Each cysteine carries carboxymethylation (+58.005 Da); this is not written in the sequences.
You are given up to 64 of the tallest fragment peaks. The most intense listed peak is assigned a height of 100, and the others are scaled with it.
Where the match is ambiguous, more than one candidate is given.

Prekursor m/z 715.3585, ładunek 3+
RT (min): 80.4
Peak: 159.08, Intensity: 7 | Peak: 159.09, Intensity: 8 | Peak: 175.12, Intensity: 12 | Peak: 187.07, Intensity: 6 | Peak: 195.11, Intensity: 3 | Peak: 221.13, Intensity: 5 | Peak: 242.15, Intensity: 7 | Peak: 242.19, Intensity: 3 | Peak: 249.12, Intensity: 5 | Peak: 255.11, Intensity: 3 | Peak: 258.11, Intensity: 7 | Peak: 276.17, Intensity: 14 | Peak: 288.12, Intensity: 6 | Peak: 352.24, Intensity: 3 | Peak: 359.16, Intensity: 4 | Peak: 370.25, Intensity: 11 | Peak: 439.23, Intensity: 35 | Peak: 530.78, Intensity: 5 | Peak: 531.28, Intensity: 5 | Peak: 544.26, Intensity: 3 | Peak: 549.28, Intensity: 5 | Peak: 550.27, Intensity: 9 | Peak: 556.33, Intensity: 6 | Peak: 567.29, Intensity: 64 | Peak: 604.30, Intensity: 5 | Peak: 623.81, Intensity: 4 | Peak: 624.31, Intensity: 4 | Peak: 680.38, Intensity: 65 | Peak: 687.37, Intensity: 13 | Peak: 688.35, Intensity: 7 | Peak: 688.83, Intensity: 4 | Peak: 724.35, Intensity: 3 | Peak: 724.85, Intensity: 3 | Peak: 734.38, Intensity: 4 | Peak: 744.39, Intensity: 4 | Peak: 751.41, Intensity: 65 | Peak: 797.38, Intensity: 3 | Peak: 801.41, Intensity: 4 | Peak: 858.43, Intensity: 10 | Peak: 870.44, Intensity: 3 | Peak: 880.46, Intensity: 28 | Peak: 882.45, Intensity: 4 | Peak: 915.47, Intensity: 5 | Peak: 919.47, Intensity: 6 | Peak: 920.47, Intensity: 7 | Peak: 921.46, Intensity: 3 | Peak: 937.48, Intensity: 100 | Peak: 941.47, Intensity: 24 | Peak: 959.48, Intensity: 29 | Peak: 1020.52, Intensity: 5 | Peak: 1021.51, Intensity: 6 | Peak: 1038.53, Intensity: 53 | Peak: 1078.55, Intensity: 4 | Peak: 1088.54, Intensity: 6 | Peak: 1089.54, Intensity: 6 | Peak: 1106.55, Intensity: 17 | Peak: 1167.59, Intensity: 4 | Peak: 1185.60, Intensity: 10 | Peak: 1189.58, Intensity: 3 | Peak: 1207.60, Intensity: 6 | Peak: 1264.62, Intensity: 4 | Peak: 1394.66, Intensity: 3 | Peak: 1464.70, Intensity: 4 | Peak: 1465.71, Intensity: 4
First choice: KLQWMGGGTFTGEALQYTR [0.99]
Mods: none
Molecular formula: C96H146N26O28S
Calculated mass: 2143.0521 Da
Precursor error: +0.8 ppm
Matched intensity: 93%
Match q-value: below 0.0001
Order taken from the database: K1-L2
Fragment annotation: y8+ = 937.48, y6+ = 751.41, y5+ = 680.38, y4+ = 567.29, y9+ = 1038.53, y3+ = 439.23, b9+ = 959.48, y7+ = 880.46, b9-H2O+ = 941.47, b10+ = 1106.55, y2+ = 276.17, b5+ = 687.37, y1+ = 175.12, b3+ = 370.25, y10+ = 1185.60, b8+ = 858.43, y4-NH3+ = 550.27, imm(W) = 159.09, internal GT = 159.08, y8-H2O+ M+1 = 920.47, internal LQ = 242.15, internal GEA = 258.11, b10-H2O+ M+1 = 1089.54, b10-H2O+ = 1088.54, y8-H2O+ = 919.47, b11+ = 1207.60, b4+ = 556.33, internal GE = 187.07, internal TGE = 288.12, y9-H2O+ M+1 = 1021.51, internal TF = 249.12, internal TF-CO = 221.13, b11++ = 604.30, y9-H2O+ = 1020.52, y4-H2O+ = 549.28, b12-H2O++ M+1 = 624.31, b12+ = 1264.62, b6+ = 744.39, y6-NH3+ = 734.38, y10-H2O+ = 1167.59, internal TGEA = 359.16, b14+ M+1 = 1465.71, b12-H2O++ = 623.81, b14+ = 1464.70, b7+ = 801.41, b14-NH3++ M+1 = 724.85, b2+ = 242.19, b3-H2O+ = 352.24, b11-H2O+ = 1189.58, b14-NH3++ = 724.35

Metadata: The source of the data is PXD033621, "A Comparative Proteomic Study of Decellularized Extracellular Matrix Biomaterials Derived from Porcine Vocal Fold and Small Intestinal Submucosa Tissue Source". This one is from Sus scrofa. The sample: material: vocal fold; treatment: decellularized. Proteins were proteolysed with trypsin. Run on Orbitrap Fusion.